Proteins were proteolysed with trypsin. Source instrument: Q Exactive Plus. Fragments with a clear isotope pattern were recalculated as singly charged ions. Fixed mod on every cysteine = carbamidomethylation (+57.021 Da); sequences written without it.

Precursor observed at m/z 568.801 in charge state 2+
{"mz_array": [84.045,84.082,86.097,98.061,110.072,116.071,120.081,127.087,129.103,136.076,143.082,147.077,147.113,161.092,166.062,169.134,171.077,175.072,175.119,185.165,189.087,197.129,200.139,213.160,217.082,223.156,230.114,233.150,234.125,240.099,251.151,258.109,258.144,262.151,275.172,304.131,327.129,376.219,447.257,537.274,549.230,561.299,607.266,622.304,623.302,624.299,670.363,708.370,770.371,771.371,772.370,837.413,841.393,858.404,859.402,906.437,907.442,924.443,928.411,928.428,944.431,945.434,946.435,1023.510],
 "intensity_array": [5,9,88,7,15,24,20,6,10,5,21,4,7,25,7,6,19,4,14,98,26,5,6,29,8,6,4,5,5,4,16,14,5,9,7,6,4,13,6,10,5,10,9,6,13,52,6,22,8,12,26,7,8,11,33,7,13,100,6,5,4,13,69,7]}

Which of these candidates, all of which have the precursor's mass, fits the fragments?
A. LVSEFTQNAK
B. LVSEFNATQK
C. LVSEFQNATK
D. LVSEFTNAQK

LVSEFNATQK, candidate B.

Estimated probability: 0.99
Fragment matches: 84.05: imm E-H2O; 84.08: imm K-NH3; 86.10: imm L/I; 120.08: imm F; 129.10: y1-H2O; 147.11: y1; 185.17: a2; 189.09: internal-SE-CO; 213.16: b2; 217.08: internal-SE; 230.11: internal-TQ; 258.14: y2-NH3; 275.17: y2; 376.22: y3; 447.26: y4; 561.30: y5; 708.37: y6; 837.41: y7; 906.44: y8-H2O; 924.44: y8; 1023.51: y9